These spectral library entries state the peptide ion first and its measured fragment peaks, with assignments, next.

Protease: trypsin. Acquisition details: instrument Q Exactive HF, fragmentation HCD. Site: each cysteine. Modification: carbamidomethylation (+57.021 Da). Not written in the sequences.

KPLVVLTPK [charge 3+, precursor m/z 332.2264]
70.066 | 31.0 = imm(P)
72.082 | 85.3 = imm(V)
73.040 | 3.3
74.061 | 13.4 = y1(2+)
84.045 | 5.6
84.082 | 36.4 = imm(K-17)
86.097 | 100.0 = imm(L/I)
87.056 | 2.8
95.050 | 4.1
98.985 | 7.4
101.072 | 3.7
101.108 | 2.7 = a1
103.055 | 4.0
110.072 | 22.7
114.001 | 16.9
120.081 | 75.1
124.076 | 2.7
129.103 | 16.1 = y1-18
130.087 | 6.6 = y1-17
136.076 | 5.0
141.066 | 7.3
141.102 | 4.4
147.113 | 10.9 = y1
175.119 | 17.9
176.107 | 3.8
187.144 | 13.6 = internal LT-28
199.105 | 2.6
199.180 | 3.1
204.135 | 3.5
209.129 | 3.4 = b2-17
211.144 | 13.0 = b4-17(2+)
215.139 | 3.3 = internal LT
221.129 | 4.0
226.155 | 15.8 = b2
229.044 | 3.1
241.044 | 4.5
244.166 | 38.3 = y2
249.160 | 3.0
272.171 | 2.6
273.668 | 11.6
274.189 | 7.4
288.203 | 5.9
301.187 | 4.8
304.164 | 3.0
304.200 | 2.6
310.178 | 10.0
310.214 | 7.2 = internal PLV
321.229 | 8.5 = b3-18
322.184 | 3.3
325.225 | 3.4
339.239 | 12.5 = b3
345.214 | 9.8 = y3
355.664 | 19.8
400.224 | 3.8
417.247 | 6.6
423.260 | 7.9
438.307 | 16.5 = b4
440.285 | 4.4 = y4-18
451.228 | 3.5
458.298 | 2.5 = y4
518.293 | 5.6
537.378 | 4.4 = b5
573.261 | 10.1
710.320 | 5.7
ID confidence: firm, 99%

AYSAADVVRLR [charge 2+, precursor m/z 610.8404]
86.097 | 100.0 = imm(L/I)
87.056 | 7.1
88.040 | 4.7 = imm(D)
92.017 | 7.0
97.029 | 5.1
101.072 | 14.7
102.056 | 11.5
110.072 | 15.6
112.088 | 5.4 = imm(R-17)
115.087 | 4.2
120.081 | 26.8
129.103 | 33.0
130.087 | 3.8
136.076 | 28.7 = imm(Y)
143.118 | 4.2
147.113 | 7.1
169.098 | 3.8
175.119 | 18.2 = y1
178.053 | 11.7
185.092 | 4.2
185.165 | 7.5
187.144 | 5.3
199.181 | 3.8
201.123 | 13.3
207.113 | 33.4 = a2
210.026 | 8.4
211.144 | 5.8
213.161 | 4.6
215.139 | 6.5
217.082 | 5.7
226.119 | 6.6
227.103 | 3.8
228.135 | 4.5
229.119 | 4.6
235.108 | 19.4 = b2
239.096 | 10.6
240.134 | 4.2
244.129 | 8.0
246.127 | 5.6
285.010 | 10.0
288.204 | 5.5 = y2
299.062 | 9.6
304.130 | 9.0 = b3-18
321.725 | 28.9 = y5(2+)
322.141 | 8.4 = b3
355.070 | 34.3
357.067 | 5.1
375.166 | 6.2 = b4-18
379.238 | 4.1 = y6(2+)
601.836 | 5.7 = precursor-18(2+)
625.421 | 5.7 = y5-17
642.441 | 5.7 = y5
682.353 | 7.8
712.880 | 3.8
728.354 | 6.3
740.445 | 8.1 = y6-17
757.467 | 4.6 = y6
781.420 | 7.8
811.482 | 5.9 = y7-17
828.507 | 4.2 = y7
880.485 | 4.2
882.517 | 5.5 = y8-17
969.553 | 8.5 = y9-17
986.572 | 5.9 = y9
ID confidence: firm, 99%